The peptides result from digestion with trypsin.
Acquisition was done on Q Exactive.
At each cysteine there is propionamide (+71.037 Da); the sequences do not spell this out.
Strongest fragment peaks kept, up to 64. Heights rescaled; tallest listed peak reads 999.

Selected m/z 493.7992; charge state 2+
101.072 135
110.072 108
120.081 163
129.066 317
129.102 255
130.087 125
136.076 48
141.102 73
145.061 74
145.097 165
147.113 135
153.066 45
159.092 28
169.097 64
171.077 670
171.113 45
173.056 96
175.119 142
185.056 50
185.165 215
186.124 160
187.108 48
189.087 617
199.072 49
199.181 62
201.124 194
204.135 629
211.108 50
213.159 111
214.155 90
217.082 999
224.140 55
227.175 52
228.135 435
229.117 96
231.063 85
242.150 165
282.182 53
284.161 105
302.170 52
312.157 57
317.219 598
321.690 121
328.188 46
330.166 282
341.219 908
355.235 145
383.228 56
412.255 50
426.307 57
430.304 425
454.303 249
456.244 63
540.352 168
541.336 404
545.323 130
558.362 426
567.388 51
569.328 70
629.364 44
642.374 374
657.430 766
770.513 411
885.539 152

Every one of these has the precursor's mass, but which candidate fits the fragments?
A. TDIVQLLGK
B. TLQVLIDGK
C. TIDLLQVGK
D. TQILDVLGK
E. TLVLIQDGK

A, sequence TDIVQLLGK. Matches (b and y ions) = 10 for A, 4 for B, 5 for C, 4 for D and 3 for E.

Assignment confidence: 0.99
Fragment assignments:
101.072  Imm-Q
129.102  y1-H2O
130.087  y1-NH3
147.113  y1
171.113  LG internal
185.165  IV-CO internal
186.124  y2-H2O
187.108  y2-NH3
189.087  a2
199.072  b2-H2O
199.181  LL-CO internal
201.124  DI-CO internal
204.135  y2
213.159  IV internal
214.155  QL-CO internal
217.082  b2
227.175  LL internal
228.135  VQ internal
229.117  DI internal
242.150  QL internal
302.170  a3
312.157  b3-H2O
317.219  y3
328.188  DIV internal
330.166  b3
341.219  IVQ internal
355.235  QLL internal
412.255  QLLG internal
430.304  y4
454.303  IVQL internal
456.244  DIVQ internal
541.336  y5-NH3
558.362  y5
657.430  y6
770.513  y7
885.539  y8